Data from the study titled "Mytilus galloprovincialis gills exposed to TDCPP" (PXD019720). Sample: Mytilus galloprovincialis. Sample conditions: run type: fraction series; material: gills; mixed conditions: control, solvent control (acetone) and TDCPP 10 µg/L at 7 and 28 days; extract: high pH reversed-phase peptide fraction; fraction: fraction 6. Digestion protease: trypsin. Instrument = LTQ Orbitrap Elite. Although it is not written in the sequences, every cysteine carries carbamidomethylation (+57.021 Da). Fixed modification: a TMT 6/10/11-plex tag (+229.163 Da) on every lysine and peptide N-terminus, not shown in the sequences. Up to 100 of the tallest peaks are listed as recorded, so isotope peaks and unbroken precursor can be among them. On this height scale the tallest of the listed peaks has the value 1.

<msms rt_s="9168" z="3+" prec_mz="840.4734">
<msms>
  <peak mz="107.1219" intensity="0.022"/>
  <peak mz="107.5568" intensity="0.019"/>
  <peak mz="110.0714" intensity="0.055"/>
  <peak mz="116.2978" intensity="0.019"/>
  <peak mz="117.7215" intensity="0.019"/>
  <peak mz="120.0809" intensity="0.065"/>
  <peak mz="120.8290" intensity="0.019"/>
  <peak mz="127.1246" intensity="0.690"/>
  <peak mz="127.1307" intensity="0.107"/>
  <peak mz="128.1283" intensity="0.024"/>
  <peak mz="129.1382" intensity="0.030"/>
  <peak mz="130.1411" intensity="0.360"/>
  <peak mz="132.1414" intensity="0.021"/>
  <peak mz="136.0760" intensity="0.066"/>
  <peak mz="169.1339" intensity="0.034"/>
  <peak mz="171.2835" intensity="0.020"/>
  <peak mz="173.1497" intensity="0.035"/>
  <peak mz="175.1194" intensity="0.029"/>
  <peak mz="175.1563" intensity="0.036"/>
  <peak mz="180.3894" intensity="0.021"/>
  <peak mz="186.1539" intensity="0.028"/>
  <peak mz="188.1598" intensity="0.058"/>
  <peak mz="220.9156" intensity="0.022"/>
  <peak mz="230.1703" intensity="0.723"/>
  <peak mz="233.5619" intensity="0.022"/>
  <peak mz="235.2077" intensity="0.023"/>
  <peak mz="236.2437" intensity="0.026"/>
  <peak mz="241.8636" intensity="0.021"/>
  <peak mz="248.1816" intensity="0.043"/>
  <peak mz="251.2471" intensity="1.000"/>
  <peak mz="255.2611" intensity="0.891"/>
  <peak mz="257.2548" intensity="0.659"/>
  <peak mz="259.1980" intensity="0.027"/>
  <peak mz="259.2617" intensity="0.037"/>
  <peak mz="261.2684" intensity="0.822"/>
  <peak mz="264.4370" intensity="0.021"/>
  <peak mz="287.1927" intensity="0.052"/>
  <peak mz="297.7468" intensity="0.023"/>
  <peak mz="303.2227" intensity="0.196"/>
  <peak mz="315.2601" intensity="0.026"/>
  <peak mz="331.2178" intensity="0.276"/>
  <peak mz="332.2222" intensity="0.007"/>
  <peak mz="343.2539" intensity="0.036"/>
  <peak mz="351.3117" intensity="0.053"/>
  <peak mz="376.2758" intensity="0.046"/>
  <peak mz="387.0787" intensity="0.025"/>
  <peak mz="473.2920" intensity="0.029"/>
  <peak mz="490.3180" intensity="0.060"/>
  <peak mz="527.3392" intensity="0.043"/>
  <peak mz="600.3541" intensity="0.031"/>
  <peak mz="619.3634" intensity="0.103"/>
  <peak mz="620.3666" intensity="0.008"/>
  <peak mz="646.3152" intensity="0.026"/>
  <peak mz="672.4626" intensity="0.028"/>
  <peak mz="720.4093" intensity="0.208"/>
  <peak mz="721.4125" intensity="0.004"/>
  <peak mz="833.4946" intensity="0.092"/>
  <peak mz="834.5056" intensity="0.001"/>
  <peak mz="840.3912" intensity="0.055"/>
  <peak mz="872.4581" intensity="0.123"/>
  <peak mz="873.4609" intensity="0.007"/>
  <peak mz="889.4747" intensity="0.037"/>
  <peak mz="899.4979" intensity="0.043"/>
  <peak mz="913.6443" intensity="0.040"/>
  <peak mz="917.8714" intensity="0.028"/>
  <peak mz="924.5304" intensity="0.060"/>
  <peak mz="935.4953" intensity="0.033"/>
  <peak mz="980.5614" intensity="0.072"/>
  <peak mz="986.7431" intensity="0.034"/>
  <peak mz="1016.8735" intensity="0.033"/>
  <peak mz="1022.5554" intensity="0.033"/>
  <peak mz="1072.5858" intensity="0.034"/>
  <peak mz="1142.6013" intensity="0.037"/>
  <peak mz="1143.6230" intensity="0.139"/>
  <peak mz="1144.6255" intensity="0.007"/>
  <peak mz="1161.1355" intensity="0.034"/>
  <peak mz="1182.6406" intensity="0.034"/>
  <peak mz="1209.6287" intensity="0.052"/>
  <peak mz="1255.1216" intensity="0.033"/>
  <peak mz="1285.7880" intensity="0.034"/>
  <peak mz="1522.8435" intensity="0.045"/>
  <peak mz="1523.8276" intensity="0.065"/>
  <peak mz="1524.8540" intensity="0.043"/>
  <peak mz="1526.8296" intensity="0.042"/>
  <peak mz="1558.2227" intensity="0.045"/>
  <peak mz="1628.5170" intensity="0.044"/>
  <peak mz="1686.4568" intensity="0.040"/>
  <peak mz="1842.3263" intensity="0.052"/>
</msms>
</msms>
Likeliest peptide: TPVTEDKFYFLTENK
Chance of being right: 99%
Mods: only the fixed ones
Formula: C109[13C]12H186N21[15N]3O33
Calculated monoisotopic mass: 2518.3928 Da
Error: +2.2 ppm
Share of listed intensity explained: 40%
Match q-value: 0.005
Organism: Mytilus galloprovincialis
Neutral mass: 2518.398 Da
Residues whose order the peaks leave open: P2-V3, T4-D6, K7-F8
Marked peaks: 376.2758 -> y1, 490.3180 -> y2, 619.3634 -> y3, 720.4093 -> y4, 833.4946 -> y5, 980.5614 -> y6, 1143.6230 -> y7, 331.2178 -> b1, 527.3392 -> b3, 872.4581 -> b6, 473.2920 -> y2-17, 303.2227 -> a1, 899.4979 -> int(PVTEDK), 120.0809 -> imm F, 136.0760 -> imm Y, 230.1703 -> tag ion, 127.1246 -> reporter, 127.1307 -> reporter, 128.1283 -> reporter, 129.1382 -> reporter, 130.1411 -> reporter, 332.2222 -> b1+i, 620.3666 -> y3+i, 721.4125 -> y4+i, 834.5056 -> y5+i, 873.4609 -> b6+i, 1144.6255 -> y7+i